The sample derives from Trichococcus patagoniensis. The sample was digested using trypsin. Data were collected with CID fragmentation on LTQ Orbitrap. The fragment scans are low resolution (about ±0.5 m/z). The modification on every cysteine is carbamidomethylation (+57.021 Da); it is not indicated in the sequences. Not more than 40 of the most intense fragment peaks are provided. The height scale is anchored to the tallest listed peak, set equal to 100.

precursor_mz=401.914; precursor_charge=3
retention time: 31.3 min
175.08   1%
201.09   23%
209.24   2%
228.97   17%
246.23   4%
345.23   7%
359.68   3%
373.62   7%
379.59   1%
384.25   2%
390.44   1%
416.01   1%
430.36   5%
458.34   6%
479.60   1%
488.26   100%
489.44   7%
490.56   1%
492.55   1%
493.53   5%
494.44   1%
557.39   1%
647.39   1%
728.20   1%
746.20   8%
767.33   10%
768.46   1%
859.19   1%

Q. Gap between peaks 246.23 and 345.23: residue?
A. The gap amounts to 99.00; the matching residue is valine (V) at residue mass 99.07.

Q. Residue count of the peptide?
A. The peptide has 11 residues.

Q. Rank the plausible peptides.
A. DIAHPLVLVAR, probability 99%

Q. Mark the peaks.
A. a2 201.09; b2 228.97; y2 246.23; y3 345.23; b7(2+) 373.62; b8(2+) 430.36; y4 458.34; y9(2+) 488.26; y5 557.39; b6 647.39; b7 746.20; y7 767.33; y7 isotope 768.46

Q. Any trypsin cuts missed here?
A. Count: 0.

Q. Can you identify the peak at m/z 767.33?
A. m/z 767.33 = y7; the last 7 residues (PLVLVAR), charge 1+.